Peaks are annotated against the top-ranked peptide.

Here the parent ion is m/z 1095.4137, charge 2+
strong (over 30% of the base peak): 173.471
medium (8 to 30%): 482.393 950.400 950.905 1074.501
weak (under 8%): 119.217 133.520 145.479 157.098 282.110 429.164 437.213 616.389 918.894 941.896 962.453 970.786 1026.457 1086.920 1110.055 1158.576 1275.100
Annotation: {"y(3)": 437.213, "y(17) 2+": 950.400, "y(17) 2+ 13C": 950.905, "y(8)-CH4SO": 962.453, "y(8)": 1026.457, "precursor-NH3 2+": 1086.920}
Call: EC[Carboxymethyl]PSDEC[Carboxymethyl]GAGVFM[Oxidation]ASHFDR
ID confidence: 60%

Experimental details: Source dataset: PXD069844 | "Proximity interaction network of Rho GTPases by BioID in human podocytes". The sample under study is from Homo sapiens. The sample: material: immortalized podocytes, streptavidin pulldown; treatment: BioID bait Rac1; genotype: wild type. Protein digestion was performed with trypsin. Data acquired on Orbitrap Fusion.